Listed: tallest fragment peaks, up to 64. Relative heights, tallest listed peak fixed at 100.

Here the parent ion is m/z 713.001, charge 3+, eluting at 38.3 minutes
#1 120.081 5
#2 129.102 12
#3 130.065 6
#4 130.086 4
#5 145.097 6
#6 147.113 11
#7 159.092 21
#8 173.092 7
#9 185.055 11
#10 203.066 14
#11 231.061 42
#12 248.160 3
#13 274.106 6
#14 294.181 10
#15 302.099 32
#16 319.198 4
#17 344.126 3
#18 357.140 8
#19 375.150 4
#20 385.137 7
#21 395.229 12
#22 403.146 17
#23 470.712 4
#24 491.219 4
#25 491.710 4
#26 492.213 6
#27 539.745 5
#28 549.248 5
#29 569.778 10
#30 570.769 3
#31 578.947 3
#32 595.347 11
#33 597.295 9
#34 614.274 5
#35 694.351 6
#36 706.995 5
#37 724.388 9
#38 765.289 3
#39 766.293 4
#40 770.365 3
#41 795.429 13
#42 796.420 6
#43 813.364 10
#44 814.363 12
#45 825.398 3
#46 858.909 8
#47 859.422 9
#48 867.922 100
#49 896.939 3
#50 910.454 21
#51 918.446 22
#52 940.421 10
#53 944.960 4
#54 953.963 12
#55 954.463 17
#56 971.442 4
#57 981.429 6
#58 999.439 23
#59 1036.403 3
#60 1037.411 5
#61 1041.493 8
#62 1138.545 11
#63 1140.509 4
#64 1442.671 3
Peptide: DDATPVRDEPMDAESITFK
Assignment confidence: probable
Calculated monoisotopic mass: 2135.9681 Da
Matched intensity: 76%
Protein match: E3 ubiquitin-protein ligase RBBP6 (RBBP6, Q7Z6E9)
Residues the ladder does not order: P5-E9, S15-I16
Assignments:
120.081 → imm. F
129.102 → y1-H2O
130.086 → y1-NH3
145.097 → int AT-CO
147.113 → y1
173.092 → int AT
203.066 → a2
231.061 → b2
274.106 → a3
294.181 → y2
302.099 → b3
344.126 → int PMD
375.150 → a4
385.137 → b4-H2O
395.229 → y3
403.146 → b4
491.219 → b9-H2O++
491.710 → b9-NH3++
539.745 → b10-H2O++
569.778 → y10++
595.347 → y5
597.295 → int PVRDE
614.274 → b11++
694.351 → int PVRDEP
706.995 → precursor-H2O+++
724.388 → y6
795.429 → y7
867.922 → y15++
910.454 → y8
918.446 → y16++
944.960 → y17-H2O++
953.963 → y17++
954.463 → y17++ isotope
971.442 → a9
981.429 → b9-H2O
999.439 → b9
1041.493 → y9
1138.545 → y10

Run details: The biological material was derived from Homo sapiens. Recorded for this sample: material: cell lysate affinity pull-down. The protease used was trypsin. The instrument in this experiment was Q Exactive Plus; ions were fragmented by HCD.